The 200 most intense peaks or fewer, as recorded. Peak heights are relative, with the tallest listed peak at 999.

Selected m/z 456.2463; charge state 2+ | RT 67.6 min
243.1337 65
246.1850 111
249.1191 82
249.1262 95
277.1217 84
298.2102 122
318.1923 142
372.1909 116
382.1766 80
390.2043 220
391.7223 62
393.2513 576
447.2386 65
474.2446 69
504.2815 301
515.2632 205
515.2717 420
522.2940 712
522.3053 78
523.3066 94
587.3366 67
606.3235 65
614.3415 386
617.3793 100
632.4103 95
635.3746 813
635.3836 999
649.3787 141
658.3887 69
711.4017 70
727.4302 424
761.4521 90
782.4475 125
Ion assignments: 246.1850 = y2 +VK | 393.2513 = y3 +F | 522.2940 = y4 +E | 635.3746 = y5 +L | 318.1923 = y5^2+ | 782.4475 = y6 +F | 391.7223 = y6^2+ | 277.1217 = b2 +EF | 390.2043 = b3 +L | 504.2815 = y4-H2O | 372.1909 = b3-H2O | 249.1262 = a2 | 447.2386 = parent-H2O^2+ | 243.1337 = int(LE)
Putative peptide: EFLEFVK
Estimated probability: 99%
Alternative assignments: -
Mods: none
Molecular formula: C45H66N8O12
Precursor mass error: -2.2 ppm
Observed mass: 910.478 Da

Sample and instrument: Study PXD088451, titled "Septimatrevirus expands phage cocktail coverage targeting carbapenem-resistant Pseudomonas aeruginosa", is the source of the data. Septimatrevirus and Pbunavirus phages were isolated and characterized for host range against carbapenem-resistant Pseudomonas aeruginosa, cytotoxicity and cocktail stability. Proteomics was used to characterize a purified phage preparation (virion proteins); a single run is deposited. Proteins were cut into peptides with trypsin. What were the spectra measured on? timsTOF HT.